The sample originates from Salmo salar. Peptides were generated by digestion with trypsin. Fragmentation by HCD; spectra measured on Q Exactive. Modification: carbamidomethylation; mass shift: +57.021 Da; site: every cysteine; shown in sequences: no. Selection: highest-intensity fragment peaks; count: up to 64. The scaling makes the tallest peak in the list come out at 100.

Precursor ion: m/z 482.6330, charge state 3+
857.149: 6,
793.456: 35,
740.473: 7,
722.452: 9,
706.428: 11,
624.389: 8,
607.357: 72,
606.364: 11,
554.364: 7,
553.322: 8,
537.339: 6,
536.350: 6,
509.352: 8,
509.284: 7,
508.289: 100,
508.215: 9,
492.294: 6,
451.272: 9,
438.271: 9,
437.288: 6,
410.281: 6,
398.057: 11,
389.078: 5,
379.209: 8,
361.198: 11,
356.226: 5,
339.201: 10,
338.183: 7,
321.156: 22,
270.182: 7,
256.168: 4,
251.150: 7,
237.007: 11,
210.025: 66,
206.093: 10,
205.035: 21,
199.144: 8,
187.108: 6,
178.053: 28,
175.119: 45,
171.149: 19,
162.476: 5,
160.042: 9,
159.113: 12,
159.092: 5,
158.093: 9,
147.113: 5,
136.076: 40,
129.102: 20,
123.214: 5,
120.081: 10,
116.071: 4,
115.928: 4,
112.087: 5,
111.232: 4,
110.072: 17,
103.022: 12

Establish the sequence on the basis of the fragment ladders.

The neutral mass of the precursor (m/z 482.6330, 3+) is 1444.877 Da.

y ions in order from the C-terminus, measured from water plus a proton (19.018):
y1 175.119: +156.101 = R
y2 338.183: +163.064 = Y
y3 451.272: +113.089 = L/I
y4 508.289: +57.017 = G
y5 607.357: +99.068 = V
y6 706.428: +99.071 = V
y7 793.456: +87.028 = S
From the last y ion to the whole peptide (MH+): 652.43 = a gap (residues unknown)

b series, N-terminal residue first, counted from a proton (1.007):
b? 356.226: +355.219 = a gap (residues unknown)
b? 554.364: +198.138 = a mass that would fit V + V
b? 740.473: +186.109 = a gap that may be S + V (this step gives no order)

From b 554.364, y 793.456 and the neutral mass: 99.07 = V

From these steps alone: [355.219][198.138]VSVVGLYR. L = Leu or Ile.

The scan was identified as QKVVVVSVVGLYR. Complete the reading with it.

QKV weighs 355.222, for the gap of 355.219.
VV weighs 198.137, for the gap of 198.138.
Calculated mass 1444.877 Da; observed 1444.877 Da.

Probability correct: 99%
Peaks accounted for: 175.119: y1, 338.183: y2, 451.272: y3, 508.289: y4, 607.357: y5, 706.428: y6, 793.456: y7, 356.226: b3, 554.364: b5, 740.473: b7, 158.093: y1-NH3, 321.156: y2-NH3, 120.081: b2-H2O(2+), 339.201: b3-NH3, 437.288: b4-H2O, 438.271: b4-NH3, 536.350: b5-H2O, 537.339: b5-NH3, 722.452: b7-H2O, 159.113: internal-VS-CO, 171.149: internal-VV-CO, 187.108: internal-VS, 199.144: internal-VV, 256.168: internal-VVG, 270.182: internal-VGL, 112.087: imm(R-NH3), 136.076: imm(Y)